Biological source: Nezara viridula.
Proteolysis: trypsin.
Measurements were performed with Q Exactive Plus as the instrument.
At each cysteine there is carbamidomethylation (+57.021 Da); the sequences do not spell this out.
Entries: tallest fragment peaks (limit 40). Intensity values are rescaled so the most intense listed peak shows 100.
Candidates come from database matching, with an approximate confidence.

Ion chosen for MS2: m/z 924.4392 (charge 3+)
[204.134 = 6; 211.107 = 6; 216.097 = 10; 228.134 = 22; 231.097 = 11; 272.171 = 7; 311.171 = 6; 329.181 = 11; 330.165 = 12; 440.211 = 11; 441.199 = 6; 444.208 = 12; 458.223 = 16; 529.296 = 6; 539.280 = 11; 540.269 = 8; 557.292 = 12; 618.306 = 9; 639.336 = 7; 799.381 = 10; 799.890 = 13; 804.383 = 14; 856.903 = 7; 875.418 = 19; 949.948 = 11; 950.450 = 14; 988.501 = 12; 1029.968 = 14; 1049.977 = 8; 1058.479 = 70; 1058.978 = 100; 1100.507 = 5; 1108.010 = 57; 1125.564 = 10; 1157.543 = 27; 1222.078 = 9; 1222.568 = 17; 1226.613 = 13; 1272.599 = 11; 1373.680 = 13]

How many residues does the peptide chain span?
Its length is 24 residues.

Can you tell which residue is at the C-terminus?
Arginine [R].

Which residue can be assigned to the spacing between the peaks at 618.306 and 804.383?
The match is tryptophan (W): gap 186.077, residue mass 186.079.

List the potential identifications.
LNTEVVGCSVDSHFTHLAWMNTPR
Estimated confidence: very high, 98%
Could also be: nothing close

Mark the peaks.
211.107  b2-NH3
216.097  internal NT
228.134  b2
231.097  internal TE
272.171  y2
311.171  b3-H2O
329.181  b3
330.165  internal TEV
440.211  b4-H2O
441.199  b4-NH3
444.208  internal NTEV
458.223  b4
529.296  a5
539.280  b5-H2O
540.269  b5-NH3
557.292  b5
618.306  y5
639.336  b6-NH3
799.381  y13++
804.383  y6
856.903  y14++
875.418  y7
949.948  y16++
950.450  y16++ M+1
988.501  y8
1029.968  y17++
1049.977  y18-NH3++
1058.479  y18++
1058.978  y18++ M+1
1108.010  y19++
1125.564  y9
1157.543  y20++
1222.078  y21++
1226.613  y10
1272.599  y22++
1373.680  y11

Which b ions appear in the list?
b2, b3, b4 and b5.

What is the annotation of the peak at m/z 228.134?
The signal at m/z 228.134 corresponds to b2, namely the first 2 residues (LN), charge 1+.

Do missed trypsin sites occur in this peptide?
There are none.